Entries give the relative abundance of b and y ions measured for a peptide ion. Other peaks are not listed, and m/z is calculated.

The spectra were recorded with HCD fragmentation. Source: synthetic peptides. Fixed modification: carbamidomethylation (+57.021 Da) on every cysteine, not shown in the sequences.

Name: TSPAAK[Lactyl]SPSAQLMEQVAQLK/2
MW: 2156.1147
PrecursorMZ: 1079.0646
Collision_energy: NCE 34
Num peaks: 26
147.11 67 y1
189.09 27 b2
260.20 90 y2
286.14 30 b3
357.18 94 b4
388.26 71 y3
428.21 110 b5
459.29 176 y4
558.36 94 y5
628.33 127 b6
686.42 86 y6
715.36 96 b7
721.89 35 y13^2
800.39 66 b15^2
815.46 132 y7
946.50 170 y8
985.02 112 y18^2
1059.59 136 y9
1187.65 112 y10
1258.68 93 y11
1342.67 34 b13
1345.71 75 y12
1442.77 999 y13
1529.80 565 y14
1729.92 106 y15
1800.95 53 y16

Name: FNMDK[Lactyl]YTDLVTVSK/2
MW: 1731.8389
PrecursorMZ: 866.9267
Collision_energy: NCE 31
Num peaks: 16
147.11 502 y1
234.14 329 y2
262.12 999 b2
333.21 25 y3
393.16 86 b3
434.26 604 y4
508.19 59 b4
533.33 129 y5
613.34 17 y10^2
646.41 122 y6
761.44 104 y7
862.49 295 y8
1025.55 430 y9
1225.67 46 y10
1340.69 147 y11
1585.78 21 y13

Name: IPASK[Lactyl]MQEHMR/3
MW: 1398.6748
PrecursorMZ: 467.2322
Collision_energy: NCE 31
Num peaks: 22
175.12 502 y1
211.14 170 b2
222.11 87 y3^2
285.17 29 b5^2
286.63 19 y4^2
306.16 261 y2
350.66 58 y5^2
369.21 6 b4
416.18 37 y6^2
443.22 304 y3
516.24 236 y7^2
559.76 539 y8^2
572.26 395 y4
595.28 764 y9^2
613.29 15 b10^2
643.80 999 y10^2
700.32 359 y5
700.37 18 b6
831.36 366 y6
1031.48 42 y7
1118.51 214 y8
1189.55 37 y9

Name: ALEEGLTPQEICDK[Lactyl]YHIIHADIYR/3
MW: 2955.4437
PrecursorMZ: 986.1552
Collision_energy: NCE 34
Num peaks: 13
175.12 999 y1
185.13 475 b2
338.18 647 y2
451.27 366 y3
566.29 203 y4
637.33 327 y5
774.39 599 y6
887.47 620 y7
1000.56 223 y8
1137.62 387 y9
1300.68 299 y10
1500.80 232 y11
1615.82 178 y12

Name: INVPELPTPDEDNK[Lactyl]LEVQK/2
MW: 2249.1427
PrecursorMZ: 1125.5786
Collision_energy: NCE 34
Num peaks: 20
147.11 211 y1
228.13 999 b2
275.17 121 y2
327.20 198 b3
374.24 168 y3
503.28 110 y4
553.30 77 b5
616.37 137 y5
666.38 110 b6
693.84 246 y11^2
816.48 97 y6
849.43 72 y14^2
930.53 188 y7
1045.55 114 y8
1052.53 125 b18^2
1174.59 108 y9
1386.67 533 y11
1584.78 653 y13
1697.86 71 y14
1923.95 66 y16

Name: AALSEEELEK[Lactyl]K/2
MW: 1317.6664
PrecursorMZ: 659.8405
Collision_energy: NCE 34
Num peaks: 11
143.08 250 b2
147.11 501 y1
256.17 153 b3
347.23 501 y2
476.27 270 y3
589.36 207 y4
718.40 193 y5
847.44 343 y6
976.48 341 y7
1063.52 999 y8
1176.60 167 y9

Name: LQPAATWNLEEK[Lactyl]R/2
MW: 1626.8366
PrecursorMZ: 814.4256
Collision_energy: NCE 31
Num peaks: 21
175.12 498 y1
242.15 632 b2
339.20 95 b3
375.24 163 y2
410.24 24 b4
481.28 44 b5
504.28 160 y3
574.29 45 y8^2
582.32 21 b6
609.81 5 y9^2
633.32 127 y4
693.85 713 y11^2
746.40 142 y5
757.88 21 y12^2
768.40 5 b7
860.45 353 y6
1046.53 390 y7
1147.57 433 y8
1218.61 310 y9
1289.65 134 y10
1386.70 999 y11

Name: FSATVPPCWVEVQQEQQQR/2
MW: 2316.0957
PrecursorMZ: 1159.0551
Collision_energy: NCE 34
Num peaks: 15
175.12 282 y1
235.11 90 b2
407.19 118 b4
559.29 138 y4
688.34 100 y5
816.40 96 y6
857.90 139 y13^2
906.43 999 y14^2
944.45 200 y7
1043.52 174 y8
1172.57 321 y9
1271.63 239 y10
1457.71 126 y11
1714.80 157 y13
1811.85 646 y14

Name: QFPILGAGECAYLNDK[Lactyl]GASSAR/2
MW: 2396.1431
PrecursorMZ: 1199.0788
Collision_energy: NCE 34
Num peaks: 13
175.12 277 y1
276.13 120 b2
333.19 149 y3
373.19 125 b3
420.22 215 y4
486.27 136 b4
548.28 312 y6
748.39 999 y7
977.46 524 y9
1090.55 402 y10
1253.61 512 y11
1324.65 345 y12
1798.80 330 y17

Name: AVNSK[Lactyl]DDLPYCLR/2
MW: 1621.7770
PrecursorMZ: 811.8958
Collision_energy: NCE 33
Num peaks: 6
171.11 112 b2
175.12 999 y1
285.16 50 b3
288.20 32 y2
572.30 30 b5
915.44 37 b8

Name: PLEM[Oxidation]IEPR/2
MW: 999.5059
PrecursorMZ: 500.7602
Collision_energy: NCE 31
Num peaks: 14
175.12 999 y1
211.14 324 b2
272.17 675 y2
340.19 111 b3
401.21 116 y3
452.23 31 y7^2
487.22 102 b4
514.30 49 y4
600.31 38 b5
661.33 190 y5
729.35 79 b6
790.38 258 y6
826.40 16 b7
903.46 174 y7